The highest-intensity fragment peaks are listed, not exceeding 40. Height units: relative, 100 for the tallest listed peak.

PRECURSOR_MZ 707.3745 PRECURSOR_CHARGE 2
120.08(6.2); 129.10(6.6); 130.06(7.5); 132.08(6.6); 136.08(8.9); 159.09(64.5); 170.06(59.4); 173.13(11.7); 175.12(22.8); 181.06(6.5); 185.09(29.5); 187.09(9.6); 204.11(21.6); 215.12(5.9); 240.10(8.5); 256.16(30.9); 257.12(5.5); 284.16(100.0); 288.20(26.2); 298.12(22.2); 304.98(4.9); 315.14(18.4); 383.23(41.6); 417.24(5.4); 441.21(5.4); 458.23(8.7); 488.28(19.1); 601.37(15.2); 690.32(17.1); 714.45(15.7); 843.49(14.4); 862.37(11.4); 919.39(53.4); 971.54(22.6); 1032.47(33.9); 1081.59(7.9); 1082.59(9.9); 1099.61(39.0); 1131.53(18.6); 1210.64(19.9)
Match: WQQQELIAELR (99%)
Formula: C63H100N18O19
Calculated mass: 1412.7412 Da
Precursor mass error: -4.8 ppm
Matched intensity: 38%
Backbone bonds with an ion: 9 of 10
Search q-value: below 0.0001
Protein: Formin-like protein 3 (Fmnl3, Q6ZPF4)
Residues: 965-975
Neutral mass: 1412.734 Da
Annotated peaks:
120.08(6.2) [none]; 129.10(6.6) [none]; 130.06(7.5) [none]; 132.08(6.6) [none]; 136.08(8.9) [none]; 159.09(64.5) [imm. W]; 170.06(59.4) [none]; 173.13(11.7) [none]; 175.12(22.8) [y1]; 181.06(6.5) [none]; 185.09(29.5) [none]; 187.09(9.6) [none]; 204.11(21.6) [none]; 215.12(5.9) [none]; 240.10(8.5) [none]; 256.16(30.9) [none]; 257.12(5.5) [none]; 284.16(100.0) [none]; 288.20(26.2) [y2]; 298.12(22.2) [b2-NH3]; 304.98(4.9) [none]; 315.14(18.4) [b2]; 383.23(41.6) [none]; 417.24(5.4) [y3]; 441.21(5.4) [none]; 458.23(8.7) [none]; 488.28(19.1) [y4]; 601.37(15.2) [y5]; 690.32(17.1) [none]; 714.45(15.7) [y6]; 843.49(14.4) [y7]; 862.37(11.4) [none]; 919.39(53.4) [none]; 971.54(22.6) [y8]; 1032.47(33.9) [none]; 1081.59(7.9) [y9-H2O]; 1082.59(9.9) [y9-NH3]; 1099.61(39.0) [y9]; 1131.53(18.6) [none]; 1210.64(19.9) [y10-NH3]

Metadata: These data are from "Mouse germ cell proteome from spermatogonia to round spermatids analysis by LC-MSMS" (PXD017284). organism=Mus musculus. Sample conditions: material: male germ cells; fraction: fraction 1. The digestion used trypsin. The measurements used Q Exactive HF as the mass spectrometer and HCD for fragmentation.